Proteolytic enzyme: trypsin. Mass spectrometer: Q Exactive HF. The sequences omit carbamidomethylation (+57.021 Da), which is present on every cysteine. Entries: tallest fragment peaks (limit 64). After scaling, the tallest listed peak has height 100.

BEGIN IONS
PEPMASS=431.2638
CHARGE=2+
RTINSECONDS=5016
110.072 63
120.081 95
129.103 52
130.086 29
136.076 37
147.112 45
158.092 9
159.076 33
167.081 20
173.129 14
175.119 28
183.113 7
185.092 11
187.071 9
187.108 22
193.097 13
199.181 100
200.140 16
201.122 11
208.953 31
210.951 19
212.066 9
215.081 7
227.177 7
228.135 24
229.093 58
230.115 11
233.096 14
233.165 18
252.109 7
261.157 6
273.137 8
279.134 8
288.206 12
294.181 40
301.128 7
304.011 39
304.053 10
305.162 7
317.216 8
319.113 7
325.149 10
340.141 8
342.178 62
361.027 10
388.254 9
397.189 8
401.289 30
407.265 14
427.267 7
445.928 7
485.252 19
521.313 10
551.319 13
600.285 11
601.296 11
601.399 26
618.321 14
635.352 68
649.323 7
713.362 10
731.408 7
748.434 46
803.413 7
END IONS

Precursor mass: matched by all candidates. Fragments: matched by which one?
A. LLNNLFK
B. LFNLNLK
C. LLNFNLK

A. Matched b and y fragment ions: 8 for A, 3 for B and 6 for C.

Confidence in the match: 99%
Ion assignments:
imm(F)	120.081
y1-H2O	129.103
y1-NH3	130.086
y1	147.112
a2	199.181
b2	227.177
y4++	261.157
y2	294.181
internal LNN	342.178
y3	407.265
y4	521.313
b5-NH3	551.319
y5-NH3	618.321
y5	635.352
y6-NH3	731.408
y6	748.434